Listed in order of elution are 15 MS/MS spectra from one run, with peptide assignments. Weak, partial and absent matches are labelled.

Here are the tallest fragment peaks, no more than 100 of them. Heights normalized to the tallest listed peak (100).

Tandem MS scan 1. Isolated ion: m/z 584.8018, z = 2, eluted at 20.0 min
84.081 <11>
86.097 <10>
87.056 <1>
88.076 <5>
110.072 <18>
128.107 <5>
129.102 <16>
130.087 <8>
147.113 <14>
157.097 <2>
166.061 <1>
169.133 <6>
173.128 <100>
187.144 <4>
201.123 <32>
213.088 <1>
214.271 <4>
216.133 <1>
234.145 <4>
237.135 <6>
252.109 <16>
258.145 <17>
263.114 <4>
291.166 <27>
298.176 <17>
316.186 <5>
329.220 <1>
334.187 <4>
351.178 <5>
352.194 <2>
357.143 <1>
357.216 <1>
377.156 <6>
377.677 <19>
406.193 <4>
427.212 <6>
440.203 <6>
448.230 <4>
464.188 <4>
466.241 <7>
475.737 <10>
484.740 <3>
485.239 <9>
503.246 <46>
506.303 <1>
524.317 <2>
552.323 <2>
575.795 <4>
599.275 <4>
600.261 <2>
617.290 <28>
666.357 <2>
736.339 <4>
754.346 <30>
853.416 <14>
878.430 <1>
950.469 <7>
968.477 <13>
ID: unassigned

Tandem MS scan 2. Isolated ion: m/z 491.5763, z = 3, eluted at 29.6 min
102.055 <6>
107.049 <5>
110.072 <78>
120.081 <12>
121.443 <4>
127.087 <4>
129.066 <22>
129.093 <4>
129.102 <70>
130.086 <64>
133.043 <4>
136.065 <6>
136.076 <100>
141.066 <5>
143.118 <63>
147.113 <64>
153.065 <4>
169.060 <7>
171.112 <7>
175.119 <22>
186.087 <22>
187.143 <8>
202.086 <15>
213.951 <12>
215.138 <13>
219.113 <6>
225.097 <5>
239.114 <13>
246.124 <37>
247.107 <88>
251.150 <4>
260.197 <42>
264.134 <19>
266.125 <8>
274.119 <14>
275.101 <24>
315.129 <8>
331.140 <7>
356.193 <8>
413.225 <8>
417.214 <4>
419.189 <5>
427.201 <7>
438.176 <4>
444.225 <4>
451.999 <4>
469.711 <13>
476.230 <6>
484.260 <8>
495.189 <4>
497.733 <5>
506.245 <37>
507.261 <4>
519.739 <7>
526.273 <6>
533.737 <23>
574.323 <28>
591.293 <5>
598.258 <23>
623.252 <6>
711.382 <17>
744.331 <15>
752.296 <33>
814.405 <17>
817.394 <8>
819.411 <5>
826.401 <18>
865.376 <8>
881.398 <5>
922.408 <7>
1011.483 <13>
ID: QYGIGQN(deam)HGQEIK
Est. probability: 98%
Assignments:
- imm. E, 102.055
- imm. H, 110.072
- y1-H2O, 129.102
- y1-NH3, 130.086
- imm. Y, 136.076
- internal-GI-CO, 143.118
- y1, 147.113
- internal-GI, 171.112
- internal-GQ, 186.087
- y2, 260.197
- a2, 264.134
- b2-H2O, 274.119
- b2-NH3, 275.101
- internal-GQE, 315.129
- b3-H2O, 331.140
- y6++, 356.193
- internal-GQN(deam)H, 438.176
- b4-H2O, 444.225
- b9-H2O++, 469.711
- y9-NH3++, 497.733
- y9++, 506.245
- b10-H2O++, 533.737
- y5, 574.323
- y11++, 591.293
- b11-H2O++, 598.258
- y6, 711.382
- b7-H2O, 744.331
- y7, 826.401
- b8-H2O, 881.398
- y9, 1011.483

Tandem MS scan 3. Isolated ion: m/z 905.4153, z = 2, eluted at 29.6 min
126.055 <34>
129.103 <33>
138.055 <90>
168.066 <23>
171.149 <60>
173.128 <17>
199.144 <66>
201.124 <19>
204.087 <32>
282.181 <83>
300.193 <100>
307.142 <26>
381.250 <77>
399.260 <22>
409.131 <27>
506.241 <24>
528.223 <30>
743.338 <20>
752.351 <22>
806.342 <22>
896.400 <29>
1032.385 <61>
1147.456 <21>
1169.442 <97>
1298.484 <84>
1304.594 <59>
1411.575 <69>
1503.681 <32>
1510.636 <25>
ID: VVTVIEHTQC(cam)DAQC(cam)K with a sodium ion in place of a proton (+21.982 Da); the site is not settled
Est. probability: 90%
Assignments:
- y1-H2O, 129.103
- a2, 171.149
- internal-VT-CO, 173.128
- b2, 199.144
- internal-VT, 201.124
- b3-H2O, 282.181
- b3, 300.193
- y2, 307.142
- b4-H2O, 381.250
- b4, 399.260
- y4, 506.241
- b13-H2O++, 743.338
- b13++, 752.351
- y13++, 806.342
- prec-H2O++, 896.400
- y8, 1032.385
- y9, 1169.442
- y10, 1298.484
- b11, 1304.594
- y11, 1411.575
- b13, 1503.681
- y12, 1510.636

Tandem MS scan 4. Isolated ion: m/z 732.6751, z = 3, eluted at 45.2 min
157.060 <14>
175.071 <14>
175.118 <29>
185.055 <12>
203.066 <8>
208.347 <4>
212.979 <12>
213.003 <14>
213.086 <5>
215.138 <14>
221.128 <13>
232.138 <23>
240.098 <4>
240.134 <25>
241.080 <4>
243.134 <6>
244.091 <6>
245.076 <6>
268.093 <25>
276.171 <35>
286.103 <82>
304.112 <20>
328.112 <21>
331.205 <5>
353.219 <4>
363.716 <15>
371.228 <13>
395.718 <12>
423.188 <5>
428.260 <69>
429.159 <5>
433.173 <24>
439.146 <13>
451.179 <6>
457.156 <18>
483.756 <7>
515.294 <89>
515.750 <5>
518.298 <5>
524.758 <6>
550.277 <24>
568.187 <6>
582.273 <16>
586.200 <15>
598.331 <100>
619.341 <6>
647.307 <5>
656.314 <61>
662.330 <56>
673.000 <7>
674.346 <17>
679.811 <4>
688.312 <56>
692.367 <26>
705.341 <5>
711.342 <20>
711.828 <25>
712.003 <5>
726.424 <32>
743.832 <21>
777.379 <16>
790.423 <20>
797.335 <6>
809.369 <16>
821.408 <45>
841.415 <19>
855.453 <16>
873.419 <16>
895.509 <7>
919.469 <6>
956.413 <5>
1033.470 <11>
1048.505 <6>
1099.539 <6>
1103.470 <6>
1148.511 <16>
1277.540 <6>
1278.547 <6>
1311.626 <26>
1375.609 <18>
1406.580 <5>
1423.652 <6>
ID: unassigned

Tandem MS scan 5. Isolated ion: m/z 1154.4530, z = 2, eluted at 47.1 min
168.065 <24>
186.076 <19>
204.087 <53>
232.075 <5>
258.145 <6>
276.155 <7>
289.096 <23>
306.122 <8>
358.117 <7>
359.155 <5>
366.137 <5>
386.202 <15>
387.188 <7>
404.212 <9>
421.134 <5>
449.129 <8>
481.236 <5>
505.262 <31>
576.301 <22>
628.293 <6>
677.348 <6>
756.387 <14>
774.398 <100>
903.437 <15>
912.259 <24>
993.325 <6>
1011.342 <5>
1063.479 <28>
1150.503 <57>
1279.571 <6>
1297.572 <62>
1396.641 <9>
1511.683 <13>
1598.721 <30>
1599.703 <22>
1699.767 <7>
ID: C(pam)GGC(cam)C(cam)TSDVFSC(cam)EPTATQEK
Est. probability: 70%
Other candidates: anything else (30%)
Assignments:
- b2, 232.075
- y2-H2O, 258.145
- y2, 276.155
- b3, 289.096
- internal-TQE, 359.155
- y3-H2O, 386.202
- y3-NH3, 387.188
- y3, 404.212
- a4, 421.134
- b4, 449.129
- y4, 505.262
- y5, 576.301
- internal-PTATQE, 628.293
- y6, 677.348
- y7-H2O, 756.387
- y7, 774.398
- y8, 903.437
- b8, 912.259
- b9-H2O, 993.325
- b9, 1011.342
- y9, 1063.479
- y10, 1150.503
- y11-H2O, 1279.571
- y11, 1297.572
- y12, 1396.641
- y13, 1511.683
- y14, 1598.721
- y15, 1699.767

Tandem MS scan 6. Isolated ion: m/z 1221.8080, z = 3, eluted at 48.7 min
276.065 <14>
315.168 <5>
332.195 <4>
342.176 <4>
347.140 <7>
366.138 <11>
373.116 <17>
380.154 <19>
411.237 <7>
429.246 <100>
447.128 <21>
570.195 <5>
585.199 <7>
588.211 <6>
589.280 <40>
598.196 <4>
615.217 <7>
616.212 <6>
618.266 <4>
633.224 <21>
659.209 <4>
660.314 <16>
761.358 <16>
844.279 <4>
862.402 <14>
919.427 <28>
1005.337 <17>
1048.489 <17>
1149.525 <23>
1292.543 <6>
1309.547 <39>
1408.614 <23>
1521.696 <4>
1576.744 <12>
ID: SVC(cam)DGNPDC(cam)PDGSDESNC(cam)SSIVC(cam)TEGTTAC(cam)PQGK at M+2
Est. probability: 70%
Other candidates: SVC(cam)DGNPDC(cam)PDGSDESN(deam)C(cam)SSIVC(cam)TEGTTAC(cam)PQGK at M+1 (20%)
Assignments, assuming the first:
- internal-C(cam)D, 276.065
- y3-NH3, 315.168
- y3, 332.195
- b3, 347.140
- internal-PDC(cam), 373.116
- y4, 429.246
- internal-C(cam)DGN, 447.128
- internal-PDC(cam)PD, 585.199
- y5, 589.280
- b6-H2O, 615.217
- b6-NH3, 616.212
- b6, 633.224
- y6, 660.314
- y7, 761.358
- y8, 862.402
- y9, 919.427
- b9, 1005.337
- y10, 1048.489
- y11, 1149.525
- y12-NH3, 1292.543
- y12, 1309.547
- y13, 1408.614
- y14, 1521.696

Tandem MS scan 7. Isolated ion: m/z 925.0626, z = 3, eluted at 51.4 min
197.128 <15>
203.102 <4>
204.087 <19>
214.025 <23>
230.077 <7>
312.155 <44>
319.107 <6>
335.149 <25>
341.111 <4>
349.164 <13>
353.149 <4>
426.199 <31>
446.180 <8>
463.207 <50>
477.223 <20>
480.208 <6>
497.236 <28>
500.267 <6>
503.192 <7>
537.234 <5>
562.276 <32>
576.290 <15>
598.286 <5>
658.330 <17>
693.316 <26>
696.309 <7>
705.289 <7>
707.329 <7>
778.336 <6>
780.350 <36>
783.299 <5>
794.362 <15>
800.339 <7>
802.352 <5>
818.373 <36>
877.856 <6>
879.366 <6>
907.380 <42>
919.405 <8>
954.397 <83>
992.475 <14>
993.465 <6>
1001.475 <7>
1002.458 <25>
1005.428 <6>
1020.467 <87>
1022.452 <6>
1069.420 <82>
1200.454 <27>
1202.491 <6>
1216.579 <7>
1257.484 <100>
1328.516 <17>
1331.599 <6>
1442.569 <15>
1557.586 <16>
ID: TTC(cam)GTKEEIPVDNAGMDC(pam)SMVQC(cam)R
Est. probability: 75%
Other candidates: anything else (25%)
Assignments:
- internal-PV, 197.128
- b2, 203.102
- internal-DN, 230.077
- internal-PVD, 312.155
- internal-TC(cam)G, 319.107
- y2, 335.149
- internal-PVDN, 426.199
- y3-NH3, 446.180
- y3, 463.207
- internal-PVDNA, 497.236
- internal-KEEI, 500.267
- b5-H2O, 503.192
- y4, 562.276
- y5, 693.316
- b7, 778.336
- y6, 780.350
- b8, 907.380
- y7, 954.397
- a9, 992.475
- b9-H2O, 1002.458
- b9, 1020.467
- y8, 1069.420
- y9, 1200.454
- b11, 1216.579
- y10, 1257.484
- y11, 1328.516
- b12, 1331.599
- y12, 1442.569
- y13, 1557.586

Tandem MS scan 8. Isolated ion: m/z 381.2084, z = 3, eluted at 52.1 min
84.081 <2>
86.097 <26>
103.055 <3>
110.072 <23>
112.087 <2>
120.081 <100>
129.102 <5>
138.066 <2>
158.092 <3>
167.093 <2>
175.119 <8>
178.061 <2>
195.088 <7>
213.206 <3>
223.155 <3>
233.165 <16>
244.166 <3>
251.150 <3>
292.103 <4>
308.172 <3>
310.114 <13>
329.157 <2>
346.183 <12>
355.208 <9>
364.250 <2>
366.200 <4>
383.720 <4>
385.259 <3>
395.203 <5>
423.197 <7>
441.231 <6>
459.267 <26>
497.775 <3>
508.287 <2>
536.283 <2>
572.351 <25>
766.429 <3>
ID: FLDGHLLGNR
Est. probability: 75%
Other candidates: anything else (25%)
Assignments:
- imm. L/I, 86.097
- imm. H, 110.072
- imm. R-NH3, 112.087
- imm. F, 120.081
- y1-NH3, 158.092
- internal-GH-CO, 167.093
- y1, 175.119
- internal-GH, 195.088
- internal-HL-CO, 223.155
- a2, 233.165
- internal-HL, 251.150
- internal-GHL, 308.172
- internal-DGH, 310.114
- y3-NH3, 329.157
- y3, 346.183
- y6++, 355.208
- y7++, 383.720
- internal-LDGH, 423.197
- y8++, 441.231
- y4, 459.267
- y9++, 497.775
- y5, 572.351
- y7, 766.429

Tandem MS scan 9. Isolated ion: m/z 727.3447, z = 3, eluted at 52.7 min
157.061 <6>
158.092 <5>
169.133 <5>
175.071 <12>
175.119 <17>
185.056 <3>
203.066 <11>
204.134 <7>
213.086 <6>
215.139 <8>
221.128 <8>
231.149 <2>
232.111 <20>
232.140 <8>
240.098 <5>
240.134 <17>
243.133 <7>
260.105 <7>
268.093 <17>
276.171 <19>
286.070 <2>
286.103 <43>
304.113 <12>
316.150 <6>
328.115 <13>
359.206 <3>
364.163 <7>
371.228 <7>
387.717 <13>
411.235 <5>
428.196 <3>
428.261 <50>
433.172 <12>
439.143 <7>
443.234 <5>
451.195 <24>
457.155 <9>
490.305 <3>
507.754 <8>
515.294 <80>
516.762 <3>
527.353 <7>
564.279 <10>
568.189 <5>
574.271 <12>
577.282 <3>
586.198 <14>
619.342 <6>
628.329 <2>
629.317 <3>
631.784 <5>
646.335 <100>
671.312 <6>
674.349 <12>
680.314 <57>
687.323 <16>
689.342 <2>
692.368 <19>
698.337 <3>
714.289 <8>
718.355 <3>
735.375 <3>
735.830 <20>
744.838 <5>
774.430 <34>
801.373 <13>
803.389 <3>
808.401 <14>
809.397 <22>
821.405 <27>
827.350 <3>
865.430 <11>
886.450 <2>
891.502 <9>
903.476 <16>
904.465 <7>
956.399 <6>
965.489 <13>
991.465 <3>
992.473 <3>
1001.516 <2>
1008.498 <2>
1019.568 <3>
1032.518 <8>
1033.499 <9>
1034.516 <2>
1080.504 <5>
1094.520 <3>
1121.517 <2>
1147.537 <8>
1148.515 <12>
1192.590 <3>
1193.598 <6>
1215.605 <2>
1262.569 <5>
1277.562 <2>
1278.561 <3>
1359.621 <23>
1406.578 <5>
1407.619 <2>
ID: no confident match

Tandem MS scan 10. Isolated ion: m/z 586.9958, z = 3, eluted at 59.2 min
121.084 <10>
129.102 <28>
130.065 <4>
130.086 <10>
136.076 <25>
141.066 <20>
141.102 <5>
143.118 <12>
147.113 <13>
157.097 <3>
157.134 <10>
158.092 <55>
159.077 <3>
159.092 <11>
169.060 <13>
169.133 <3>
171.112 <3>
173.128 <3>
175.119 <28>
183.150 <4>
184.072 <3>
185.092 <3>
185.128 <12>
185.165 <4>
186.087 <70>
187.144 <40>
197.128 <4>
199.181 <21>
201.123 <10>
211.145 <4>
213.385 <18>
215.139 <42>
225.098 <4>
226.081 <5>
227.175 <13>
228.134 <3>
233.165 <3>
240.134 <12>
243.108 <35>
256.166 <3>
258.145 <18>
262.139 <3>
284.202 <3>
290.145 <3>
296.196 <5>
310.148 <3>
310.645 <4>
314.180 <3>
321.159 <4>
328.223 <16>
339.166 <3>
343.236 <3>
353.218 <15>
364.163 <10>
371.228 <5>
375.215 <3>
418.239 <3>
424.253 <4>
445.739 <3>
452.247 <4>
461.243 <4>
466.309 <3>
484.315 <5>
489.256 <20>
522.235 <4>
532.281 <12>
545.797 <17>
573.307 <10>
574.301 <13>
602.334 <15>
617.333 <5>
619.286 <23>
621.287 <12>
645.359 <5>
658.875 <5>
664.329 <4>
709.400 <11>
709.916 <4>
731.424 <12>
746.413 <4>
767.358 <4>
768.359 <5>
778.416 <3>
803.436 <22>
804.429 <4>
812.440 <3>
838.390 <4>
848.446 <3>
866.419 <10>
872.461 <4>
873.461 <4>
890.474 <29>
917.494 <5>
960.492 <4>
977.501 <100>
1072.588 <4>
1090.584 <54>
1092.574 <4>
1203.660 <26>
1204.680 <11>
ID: NAGVTLLISSGTLNKDR
Est. probability: 75%
Other candidates: anything else (25%)
Assignments:
- internal-GV-CO, 129.102
- internal-GT-H2O, 141.066
- internal-GV, 157.097
- a2, 158.092
- internal-GT, 159.077
- b2-NH3, 169.060
- internal-VT-CO, 173.128
- y1, 175.119
- b2, 186.087
- internal-TL-CO, 187.144
- internal-TL-H2O, 197.128
- internal-LL-CO, 199.181
- internal-VT, 201.123
- internal-TL, 215.139
- b3-H2O, 225.098
- b3-NH3, 226.081
- internal-LL, 227.175
- internal-LN, 228.134
- internal-GVT-H2O, 240.134
- b3, 243.108
- internal-GVT, 258.145
- y2, 290.145
- y5-H2O++, 314.180
- internal-TLL, 328.223
- internal-GVTL, 371.228
- y3, 418.239
- y8++, 445.739
- y9++, 489.256
- y4, 532.281
- y10++, 545.797
- y11++, 602.334
- y5, 645.359
- y12++, 658.875
- y13++, 709.400
- y6, 746.413
- y7, 803.436
- y8-H2O, 872.461
- y8-H2O isotope, 873.461
- y8, 890.474
- y9, 977.501
- y10-H2O, 1072.588
- y10, 1090.584
- y11, 1203.660

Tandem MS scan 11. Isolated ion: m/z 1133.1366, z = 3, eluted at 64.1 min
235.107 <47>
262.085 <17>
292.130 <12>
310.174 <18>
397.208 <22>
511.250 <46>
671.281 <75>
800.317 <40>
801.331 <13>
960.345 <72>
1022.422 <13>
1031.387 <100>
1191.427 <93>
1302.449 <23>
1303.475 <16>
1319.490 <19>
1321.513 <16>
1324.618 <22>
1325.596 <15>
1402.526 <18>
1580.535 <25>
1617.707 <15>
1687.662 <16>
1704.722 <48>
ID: YAGNTQFEIFHSSYGINM(ox)QC(cam)AC(cam)EC(cam)GGSYK at M+2
Est. probability: 80%
Other candidates: anything else (20%)
Assignments:
- b2, 235.107
- internal-NM(ox), 262.085
- b3, 292.130
- y2, 310.174
- y3, 397.208
- y5, 511.250
- y6, 671.281
- y7, 800.317
- y8, 960.345
- y9, 1031.387
- y10, 1191.427
- y11-NH3, 1302.449
- y11, 1319.490
- y13, 1580.535

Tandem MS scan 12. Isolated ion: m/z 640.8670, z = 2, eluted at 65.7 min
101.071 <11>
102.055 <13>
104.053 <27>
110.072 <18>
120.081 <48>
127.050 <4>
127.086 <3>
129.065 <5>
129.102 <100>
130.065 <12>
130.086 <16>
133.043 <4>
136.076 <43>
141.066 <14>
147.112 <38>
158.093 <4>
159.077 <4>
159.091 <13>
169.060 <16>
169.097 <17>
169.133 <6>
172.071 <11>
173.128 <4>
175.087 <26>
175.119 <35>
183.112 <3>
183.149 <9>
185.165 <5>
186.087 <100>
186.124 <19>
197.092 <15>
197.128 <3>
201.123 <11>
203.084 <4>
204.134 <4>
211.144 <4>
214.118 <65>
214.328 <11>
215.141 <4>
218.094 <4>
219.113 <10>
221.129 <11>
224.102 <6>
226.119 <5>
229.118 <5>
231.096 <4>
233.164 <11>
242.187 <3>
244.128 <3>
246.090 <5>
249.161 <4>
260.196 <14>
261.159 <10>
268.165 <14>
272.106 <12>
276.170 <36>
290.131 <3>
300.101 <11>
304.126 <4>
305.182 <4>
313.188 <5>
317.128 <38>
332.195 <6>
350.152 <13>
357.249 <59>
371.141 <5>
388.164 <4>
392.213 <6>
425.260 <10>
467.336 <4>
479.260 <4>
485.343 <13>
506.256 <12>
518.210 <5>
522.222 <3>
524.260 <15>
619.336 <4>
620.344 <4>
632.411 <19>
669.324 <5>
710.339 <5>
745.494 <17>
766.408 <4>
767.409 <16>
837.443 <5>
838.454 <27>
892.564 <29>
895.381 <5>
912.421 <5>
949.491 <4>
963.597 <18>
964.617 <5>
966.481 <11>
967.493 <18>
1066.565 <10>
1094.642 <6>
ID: ANMAFIFKPLK at M+1
Est. probability: 99%
Assignments:
- imm. M, 104.053
- imm. F, 120.081
- y1-H2O, 129.102
- y1-NH3, 130.086
- y1, 147.112
- a2, 158.093
- b2-NH3, 169.060
- b2, 186.087
- y2-H2O, 242.187
- y2, 260.196
- b3-NH3, 300.101
- b3, 317.128
- internal-AFI, 332.195
- internal-MAF, 350.152
- y3, 357.249
- b4-NH3, 371.141
- b4, 388.164
- y4-H2O, 467.336
- y4, 485.343
- b5-NH3, 518.210
- y5, 632.411
- y6, 745.494
- y7, 892.564
- y8, 963.597
- y9, 1094.642

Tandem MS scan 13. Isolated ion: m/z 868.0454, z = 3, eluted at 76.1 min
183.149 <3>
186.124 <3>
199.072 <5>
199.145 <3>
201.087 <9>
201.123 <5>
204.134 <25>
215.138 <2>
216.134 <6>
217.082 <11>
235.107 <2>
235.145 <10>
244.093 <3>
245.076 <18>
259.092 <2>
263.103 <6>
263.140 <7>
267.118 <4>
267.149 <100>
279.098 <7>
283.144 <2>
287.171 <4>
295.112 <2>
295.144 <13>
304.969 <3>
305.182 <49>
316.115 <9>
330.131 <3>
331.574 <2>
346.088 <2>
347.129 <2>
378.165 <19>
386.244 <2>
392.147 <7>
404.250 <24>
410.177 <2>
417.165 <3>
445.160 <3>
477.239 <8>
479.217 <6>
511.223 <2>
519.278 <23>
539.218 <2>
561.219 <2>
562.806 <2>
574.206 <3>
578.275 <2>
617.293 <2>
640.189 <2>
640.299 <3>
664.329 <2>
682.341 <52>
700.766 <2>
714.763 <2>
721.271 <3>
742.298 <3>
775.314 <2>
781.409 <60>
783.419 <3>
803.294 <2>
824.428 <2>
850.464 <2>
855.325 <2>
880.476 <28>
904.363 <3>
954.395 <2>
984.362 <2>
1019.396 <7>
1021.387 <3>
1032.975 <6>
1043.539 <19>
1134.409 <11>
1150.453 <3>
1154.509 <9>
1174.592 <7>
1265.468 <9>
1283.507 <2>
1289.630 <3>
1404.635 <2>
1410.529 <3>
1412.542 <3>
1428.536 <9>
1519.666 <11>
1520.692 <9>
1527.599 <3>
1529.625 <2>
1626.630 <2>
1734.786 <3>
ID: FFN(deam)EAEESKDDDMYVVYDVTGK
Est. probability: 98%
Assignments:
- y2-H2O, 186.124
- internal-ES-H2O, 199.072
- internal-VV, 199.145
- internal-EA, 201.087
- internal-VT, 201.123
- y2, 204.134
- internal-SK, 216.134
- internal-ES, 217.082
- internal-FN(deam)-CO, 235.107
- internal-YV-CO, 235.145
- internal-N(deam)E, 245.076
- internal-EE, 259.092
- internal-FN(deam), 263.103
- internal-YV, 263.140
- internal-MY-CO, 267.118
- a2, 267.149
- internal-YD, 279.098
- y3-H2O, 287.171
- internal-MY, 295.112
- b2, 295.144
- y3, 305.182
- internal-N(deam)EA, 316.115
- internal-EAE, 330.131
- internal-DDD, 346.088
- internal-VYD, 378.165
- y4-H2O, 386.244
- internal-FN(deam)E, 392.147
- y4, 404.250
- b3, 410.177
- internal-AEES, 417.165
- internal-N(deam)EAE, 445.160
- internal-YDVT, 479.217
- a4, 511.223
- y5, 519.278
- b4, 539.218
- y6-H2O, 664.329
- y6, 682.341
- y7, 781.409
- y8, 880.476
- y9, 1043.539
- y20++, 1154.509
- y10, 1174.592
- y12, 1404.635
- b12-H2O, 1410.529
- b12, 1428.536
- y13, 1519.666
- y15, 1734.786

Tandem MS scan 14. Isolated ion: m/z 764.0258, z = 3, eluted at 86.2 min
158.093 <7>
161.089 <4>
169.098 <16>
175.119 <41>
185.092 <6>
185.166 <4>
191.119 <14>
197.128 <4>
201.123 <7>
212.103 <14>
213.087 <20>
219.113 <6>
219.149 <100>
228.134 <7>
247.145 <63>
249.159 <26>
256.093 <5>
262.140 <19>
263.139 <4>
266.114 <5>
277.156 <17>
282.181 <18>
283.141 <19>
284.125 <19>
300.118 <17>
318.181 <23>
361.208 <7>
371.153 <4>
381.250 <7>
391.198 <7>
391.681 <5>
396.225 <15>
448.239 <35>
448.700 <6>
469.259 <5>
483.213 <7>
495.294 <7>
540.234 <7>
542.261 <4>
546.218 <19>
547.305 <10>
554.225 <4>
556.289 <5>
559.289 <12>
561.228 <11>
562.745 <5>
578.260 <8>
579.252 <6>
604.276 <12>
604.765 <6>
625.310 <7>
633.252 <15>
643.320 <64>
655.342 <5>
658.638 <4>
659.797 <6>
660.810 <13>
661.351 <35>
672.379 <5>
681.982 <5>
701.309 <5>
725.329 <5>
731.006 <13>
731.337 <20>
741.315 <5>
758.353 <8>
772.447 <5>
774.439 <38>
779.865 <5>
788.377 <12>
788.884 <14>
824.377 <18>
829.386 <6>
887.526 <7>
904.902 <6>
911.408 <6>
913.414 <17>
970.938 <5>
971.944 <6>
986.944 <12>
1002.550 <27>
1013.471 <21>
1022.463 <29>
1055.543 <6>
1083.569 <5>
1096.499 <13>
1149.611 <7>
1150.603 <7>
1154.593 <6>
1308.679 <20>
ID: no peptide assigned

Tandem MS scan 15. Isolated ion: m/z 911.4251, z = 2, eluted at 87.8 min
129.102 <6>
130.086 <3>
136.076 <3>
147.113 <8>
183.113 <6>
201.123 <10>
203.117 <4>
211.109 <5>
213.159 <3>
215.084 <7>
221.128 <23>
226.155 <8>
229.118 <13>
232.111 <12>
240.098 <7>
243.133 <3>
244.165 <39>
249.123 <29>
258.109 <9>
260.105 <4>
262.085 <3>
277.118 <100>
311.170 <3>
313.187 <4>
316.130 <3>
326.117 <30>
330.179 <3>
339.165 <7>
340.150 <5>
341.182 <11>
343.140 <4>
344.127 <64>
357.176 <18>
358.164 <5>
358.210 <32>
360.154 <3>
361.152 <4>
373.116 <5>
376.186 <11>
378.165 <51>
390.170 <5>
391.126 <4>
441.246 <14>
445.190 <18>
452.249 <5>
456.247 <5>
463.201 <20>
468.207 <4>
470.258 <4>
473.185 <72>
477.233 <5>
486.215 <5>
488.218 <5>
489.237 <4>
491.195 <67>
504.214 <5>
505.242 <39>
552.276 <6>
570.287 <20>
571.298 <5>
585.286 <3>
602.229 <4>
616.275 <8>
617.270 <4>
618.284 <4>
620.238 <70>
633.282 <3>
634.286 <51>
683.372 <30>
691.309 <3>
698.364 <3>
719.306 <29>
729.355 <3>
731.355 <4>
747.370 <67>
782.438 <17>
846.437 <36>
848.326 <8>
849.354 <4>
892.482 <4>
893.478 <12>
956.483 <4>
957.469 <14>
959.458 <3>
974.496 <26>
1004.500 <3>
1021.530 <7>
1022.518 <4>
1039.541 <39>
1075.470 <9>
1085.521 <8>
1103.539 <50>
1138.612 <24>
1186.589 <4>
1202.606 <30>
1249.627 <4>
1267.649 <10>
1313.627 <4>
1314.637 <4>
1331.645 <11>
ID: C(pyrocam)VTFEVEQVIEM(ox)NPK
Est. probability: 70%
Other candidates: anything else (30%)
Assignments:
- y1-H2O, 129.102
- y1-NH3, 130.086
- y1, 147.113
- internal-VT-H2O, 183.113
- internal-VT, 201.123
- internal-EV-H2O, 211.109
- internal-VI, 213.159
- a2, 215.084
- internal-TF-CO, 221.128
- y2-H2O, 226.155
- internal-EV, 229.118
- internal-EQ-H2O, 240.098
- internal-IE, 243.133
- y2, 244.165
- internal-TF, 249.123
- internal-EQ, 258.109
- internal-M(ox)N, 262.085
- internal-FE, 277.118
- a3, 316.130
- b3-H2O, 326.117
- internal-VEQ-H2O, 339.165
- y3-NH3, 341.182
- b3, 344.127
- internal-VEQ, 357.176
- y3, 358.210
- internal-TFE-H2O, 360.154
- internal-EM(ox)N-H2O, 373.116
- internal-FEV, 376.186
- internal-TFE, 378.165
- internal-IEM(ox), 390.170
- internal-EM(ox)N, 391.126
- y4-CH4SO, 441.246
- internal-VEQV, 456.247
- a4, 463.201
- internal-EQVI, 470.258
- b4-H2O, 473.185
- internal-VTFE, 477.233
- y4-NH3, 488.218
- internal-VIEM(ox), 489.237
- b4, 491.195
- internal-IEM(ox)N, 504.214
- y4, 505.242
- y9++, 552.276
- y5-CH4SO, 570.287
- b5-H2O, 602.229
- y5-H2O, 616.275
- b5, 620.238
- y5, 634.286
- y6-CH4SO, 683.372
- a6, 691.309
- b6, 719.306
- y6-H2O, 729.355
- y12-NH3++, 731.355
- y6, 747.370
- y7-CH4SO, 782.438
- y7, 846.437
- y8-H2O, 956.483
- y8-NH3, 957.469
- y8, 974.496
- y9-CH4SO, 1039.541
- b9, 1075.470
- y9-H2O, 1085.521
- y9, 1103.539
- y10-CH4SO, 1138.612
- y10, 1202.606
- y11-CH4SO, 1267.649
- y11-H2O, 1313.627
- y11-H2O isotope, 1314.637
- y11, 1331.645

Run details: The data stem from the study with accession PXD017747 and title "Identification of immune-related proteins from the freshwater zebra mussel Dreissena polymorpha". Sample species: Dreissena polymorpha. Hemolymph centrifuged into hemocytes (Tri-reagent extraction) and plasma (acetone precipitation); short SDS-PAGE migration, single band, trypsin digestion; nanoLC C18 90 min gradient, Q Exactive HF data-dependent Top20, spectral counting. Digestion of the proteins employed trypsin. The instrument in this experiment was Q Exactive HF.